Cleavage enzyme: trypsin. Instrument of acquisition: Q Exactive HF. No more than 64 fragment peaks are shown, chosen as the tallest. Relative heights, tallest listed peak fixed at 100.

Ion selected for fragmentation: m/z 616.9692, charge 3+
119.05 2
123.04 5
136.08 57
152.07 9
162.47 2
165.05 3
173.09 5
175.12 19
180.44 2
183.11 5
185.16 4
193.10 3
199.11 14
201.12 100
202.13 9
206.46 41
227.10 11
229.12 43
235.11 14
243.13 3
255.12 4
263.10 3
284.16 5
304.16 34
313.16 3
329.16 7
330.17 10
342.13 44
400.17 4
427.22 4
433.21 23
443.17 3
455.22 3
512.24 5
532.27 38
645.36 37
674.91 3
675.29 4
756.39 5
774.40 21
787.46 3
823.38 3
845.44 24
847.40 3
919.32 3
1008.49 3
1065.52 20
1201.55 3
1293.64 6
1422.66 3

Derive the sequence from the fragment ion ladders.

Precursor m/z 616.9692 at 3+ works out to 1847.886 Da neutral mass.

y series, read from the C-terminus, starting from water plus a proton (19.018):
y1 175.12: +156.10 = R
y2 304.16: +129.04 = E
y3 433.21: +129.05 = E
y4 532.27: +99.06 = V
y5 645.36: +113.09 = L/I
y6 774.40: +129.04 = E
y7 845.44: +71.04 = A
y8 1008.49: +163.05 = Y
y9 1065.52: +57.03 = G
y11 1293.64: +228.12 = a gap consistent with D + L/I, or E + V
y12 1422.66: +129.02 = E
Between the last y ion and the whole peptide (MH+): 426.23 = residues left unassigned

b series (read from the N-terminus; start 1.007, a proton):
b2 229.12: +228.11 = a gap consistent with D + L/I, or E + V, or M + P
b3 330.17: +101.05 = T
b4 427.22: +97.05 = P

So far the sequence reads <228.11>TPE<228.12>GYAELVEER, with masses in place of the unread parts. Mass does not tell L from I, so L stands for either.

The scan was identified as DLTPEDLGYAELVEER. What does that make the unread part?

228.11 = DL (calculated 228.111)
228.12 = DL (calculated 228.111)
Peptide mass: 1847.879 Da (calculated).

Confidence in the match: very strong
Interpreted peaks: 175.12 (y1), 304.16 (y2), 433.21 (y3), 532.27 (y4), 645.36 (y5), 774.40 (y6), 845.44 (y7), 1008.49 (y8), 1065.52 (y9), 1293.64 (y11), 1422.66 (y12), 229.12 (b2), 330.17 (b3), 427.22 (b4), 756.39 (y6-H2O), 823.38 (b8-H2O), 201.12 (a2), 199.11 (int(TP)), 227.10 (int(PE)), 235.11 (int(YA)), 243.13 (int(EL)), 342.13 (int(PED)), 443.17 (int(TPED)), 455.22 (int(PEDL)), 512.24 (int(PEDLG))